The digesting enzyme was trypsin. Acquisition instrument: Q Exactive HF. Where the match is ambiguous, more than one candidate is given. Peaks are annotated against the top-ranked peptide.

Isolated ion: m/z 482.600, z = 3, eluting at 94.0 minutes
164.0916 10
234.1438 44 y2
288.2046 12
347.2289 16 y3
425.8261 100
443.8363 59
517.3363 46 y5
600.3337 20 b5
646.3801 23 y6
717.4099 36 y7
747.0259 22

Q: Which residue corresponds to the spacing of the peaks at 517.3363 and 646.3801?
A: The match is glutamate (E): gap 129.0438, residue mass 129.0426.

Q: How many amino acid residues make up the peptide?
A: 13 residues in total.

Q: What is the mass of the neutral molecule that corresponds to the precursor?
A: Take the m/z, subtract 1.00728, multiply what remains by 3, and you get 1444.778 Da.

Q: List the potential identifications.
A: KITQEEAEGLLSK
Confidence: 99%

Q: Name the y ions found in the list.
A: y2, y3, y5, y6 and y7.

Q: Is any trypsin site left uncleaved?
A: Cleavage did not occur after K1; the total is 1.